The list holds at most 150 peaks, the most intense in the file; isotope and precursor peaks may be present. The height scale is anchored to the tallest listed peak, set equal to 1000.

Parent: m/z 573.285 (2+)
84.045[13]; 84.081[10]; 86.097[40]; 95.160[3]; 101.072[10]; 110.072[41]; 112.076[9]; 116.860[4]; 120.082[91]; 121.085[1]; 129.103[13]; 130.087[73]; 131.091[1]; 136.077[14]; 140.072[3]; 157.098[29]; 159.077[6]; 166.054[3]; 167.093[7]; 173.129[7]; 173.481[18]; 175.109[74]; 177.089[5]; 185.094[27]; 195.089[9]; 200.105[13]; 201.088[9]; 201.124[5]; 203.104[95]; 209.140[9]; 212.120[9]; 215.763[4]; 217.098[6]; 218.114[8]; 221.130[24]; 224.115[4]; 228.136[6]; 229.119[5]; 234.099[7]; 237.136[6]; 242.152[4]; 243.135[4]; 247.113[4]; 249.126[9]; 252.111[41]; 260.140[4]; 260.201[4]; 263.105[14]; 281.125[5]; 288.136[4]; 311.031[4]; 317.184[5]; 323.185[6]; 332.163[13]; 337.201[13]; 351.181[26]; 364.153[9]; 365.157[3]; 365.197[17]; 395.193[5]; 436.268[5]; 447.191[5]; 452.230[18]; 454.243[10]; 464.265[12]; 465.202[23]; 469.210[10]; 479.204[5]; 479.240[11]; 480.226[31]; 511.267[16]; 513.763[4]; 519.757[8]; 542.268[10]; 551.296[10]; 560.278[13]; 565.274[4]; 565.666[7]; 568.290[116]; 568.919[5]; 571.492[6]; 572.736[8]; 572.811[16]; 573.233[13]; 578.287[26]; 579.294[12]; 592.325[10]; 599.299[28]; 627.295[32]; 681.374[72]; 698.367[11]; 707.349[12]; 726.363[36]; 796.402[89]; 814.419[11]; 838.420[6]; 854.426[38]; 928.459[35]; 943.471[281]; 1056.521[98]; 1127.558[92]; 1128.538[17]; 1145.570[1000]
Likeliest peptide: TTFDLGGHVQA [near certain, 99%]
Calculated mass: 1144.5513 Da | Bond coverage: 9 of 10 | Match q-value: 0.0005 | From protein: Small COPII coat GTPase SAR1B (SAR1B, Q9Y6B6) | Location: 72-82 | Precursor neutral mass: 1144.555 Da | Residues whose order the peaks leave open: none
Peak labels: 218.114 -> y2; 317.184 -> y3; 454.243 -> y4; 511.267 -> y5; 568.290 -> y6; 681.374 -> y7; 796.402 -> y8; 943.471 -> y9; 203.104 -> b2; 465.202 -> b4; 578.287 -> b5; 928.459 -> b9; 1056.521 -> b10; 200.105 -> y2-H2O; 201.088 -> y2-NH3; 513.763 -> y10-H2O^2+; 185.094 -> b2-H2O; 332.163 -> b3-H2O; 447.191 -> b4-H2O; 560.278 -> b5-H2O; 519.757 -> b10-H2O^2+; 175.109 -> a2; 1145.570 -> precursor; 167.093 -> internal-GH-CO; 195.089 -> internal-GH; 201.124 -> internal-DL-CO; 209.140 -> internal-HV-CO; 221.130 -> internal-TF-CO; 228.136 -> internal-VQ; 229.119 -> internal-DL; 237.136 -> internal-HV; 249.126 -> internal-TF; 252.111 -> internal-GGH; 263.105 -> internal-FD; 351.181 -> internal-GGHV; 364.153 -> internal-TFD; 365.197 -> internal-HVQ; 84.045 -> imm(Q-NH3); 86.097 -> imm(L/I); 101.072 -> imm(Q); 110.072 -> imm(H); 120.082 -> imm(F); 121.085 -> imm(F) 13C; 365.157 -> internal-TFD 13C; 579.294 -> b5 13C

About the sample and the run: The sample analysed here came from Homo sapiens. Experimental condition: run type: fraction series; strain: SK-N-MC expressing HLA-A*02:01; material: cells; health: Ewing sarcoma; treatment: untreated; extract: HLA class I peptides (bb7.2 immunoprecipitation); fraction: 8. These are peptides measured without any protease digest. Measured on Orbitrap Fusion.